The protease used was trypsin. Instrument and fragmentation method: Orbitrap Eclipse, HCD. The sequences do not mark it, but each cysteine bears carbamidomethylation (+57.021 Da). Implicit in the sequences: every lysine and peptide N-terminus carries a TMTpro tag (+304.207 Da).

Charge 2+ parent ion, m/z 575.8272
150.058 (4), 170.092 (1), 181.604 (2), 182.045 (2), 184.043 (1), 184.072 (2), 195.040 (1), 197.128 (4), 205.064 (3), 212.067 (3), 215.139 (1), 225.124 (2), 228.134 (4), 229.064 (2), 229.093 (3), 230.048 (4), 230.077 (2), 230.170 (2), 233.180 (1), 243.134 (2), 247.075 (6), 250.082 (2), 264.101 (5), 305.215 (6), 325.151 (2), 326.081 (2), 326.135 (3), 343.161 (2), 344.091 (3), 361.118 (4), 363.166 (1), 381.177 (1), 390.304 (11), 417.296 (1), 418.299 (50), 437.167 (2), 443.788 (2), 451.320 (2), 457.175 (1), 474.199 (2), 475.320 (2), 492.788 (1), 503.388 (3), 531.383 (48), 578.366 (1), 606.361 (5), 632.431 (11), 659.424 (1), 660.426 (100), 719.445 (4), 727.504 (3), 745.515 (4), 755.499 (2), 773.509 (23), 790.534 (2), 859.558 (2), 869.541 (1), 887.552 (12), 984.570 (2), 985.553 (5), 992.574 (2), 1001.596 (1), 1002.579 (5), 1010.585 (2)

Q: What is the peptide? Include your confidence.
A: LLELNNM
Chance of being right: 99%

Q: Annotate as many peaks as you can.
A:
- 150.058: y1
- 215.139: LE-CO internal
- 225.124: LE-H2O internal
- 228.134: LN internal
- 229.093: NN internal
- 243.134: LE internal
- 247.075: y2-NH3
- 264.101: y2
- 305.215: whole tag
- 361.118: y3-NH3
- 390.304: a1
- 418.299: b1
- 474.199: y4-NH3
- 503.388: a2
- 531.383: b2
- 632.431: a3
- 660.426: b3
- 745.515: a4
- 755.499: b4-H2O
- 773.509: b4
- 859.558: a5
- 869.541: b5-H2O
- 887.552: b5
- 984.570: b6-NH3
- 1001.596: b6